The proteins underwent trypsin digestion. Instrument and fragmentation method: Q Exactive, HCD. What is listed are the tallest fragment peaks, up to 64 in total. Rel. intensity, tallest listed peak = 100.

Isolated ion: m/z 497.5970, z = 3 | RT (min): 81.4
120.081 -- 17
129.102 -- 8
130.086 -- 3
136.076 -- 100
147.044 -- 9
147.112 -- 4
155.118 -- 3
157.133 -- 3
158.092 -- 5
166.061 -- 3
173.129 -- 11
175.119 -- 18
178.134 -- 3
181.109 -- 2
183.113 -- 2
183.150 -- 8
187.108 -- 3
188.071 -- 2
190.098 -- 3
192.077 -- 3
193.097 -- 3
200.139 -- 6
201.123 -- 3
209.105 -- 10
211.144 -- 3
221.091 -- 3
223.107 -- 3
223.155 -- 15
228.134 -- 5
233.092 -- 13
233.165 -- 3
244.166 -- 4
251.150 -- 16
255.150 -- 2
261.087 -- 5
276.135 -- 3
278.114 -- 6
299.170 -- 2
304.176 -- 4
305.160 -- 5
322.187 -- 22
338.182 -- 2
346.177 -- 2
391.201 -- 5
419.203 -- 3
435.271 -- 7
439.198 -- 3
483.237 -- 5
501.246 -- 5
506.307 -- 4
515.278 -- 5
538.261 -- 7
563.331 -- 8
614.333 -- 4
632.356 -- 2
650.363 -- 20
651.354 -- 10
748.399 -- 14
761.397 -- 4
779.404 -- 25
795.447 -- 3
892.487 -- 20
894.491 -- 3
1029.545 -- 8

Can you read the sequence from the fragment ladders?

The precursor ion (m/z 497.5970, charge 3+) has a neutral mass of 1489.769 Da.

Beginning at water plus a proton (19.018), read the y ions from the C-terminus:
y1 175.119: +156.101 = R
y2 322.187: +147.068 = F
y3 435.271: +113.084 = L/I
y4 506.307: +71.036 = A
y5 563.331: +57.024 = G
y6 650.363: +87.032 = S
y7 779.404: +129.041 = E
y8 892.487: +113.083 = L/I
y9 1029.545: +137.058 = H
From the last y ion to the intact peptide (MH+): 461.23 = a gap that this step does not resolve

b-ion ladder, read starting at the N-terminus, from a single proton (1.007):
b2 278.114: +277.107 = a gap consistent with N + Y
b3 391.201: +113.087 = L/I

Joining the ladders at b 391.201 and y 1029.545: 71.04 = A

Sequence with mass gaps: {277.107}LAHLESGALFR. Each L may be isoleucine.

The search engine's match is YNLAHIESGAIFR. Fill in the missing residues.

YN accounts for the 277.107 gap (calc. 277.106).
The peptide's calculated mass is 1489.768 Da.

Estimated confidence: confident, 99%
Interpreted peaks: 120.081 is immonium F; 136.076 is immonium Y; 158.092 is y_1-NH3; 175.119 is y_1; 181.109 is int AH-CO; 200.139 is int NL-CO; 209.105 is int AH; 223.155 is int HI-CO; 228.134 is int NL; 251.150 is int HI; 261.087 is b_2-NH3; 278.114 is b_2; 299.170 is int NLA; 304.176 is y_2-H2O; 305.160 is y_2-NH3; 322.187 is y_2; 391.201 is b_3; 435.271 is y_3; 506.307 is y_4; 515.278 is y_9++; 563.331 is y_5; 632.356 is y_6-H2O; 650.363 is y_6; 761.397 is y_7-H2O; 779.404 is y_7; 892.487 is y_8; 1029.545 is y_9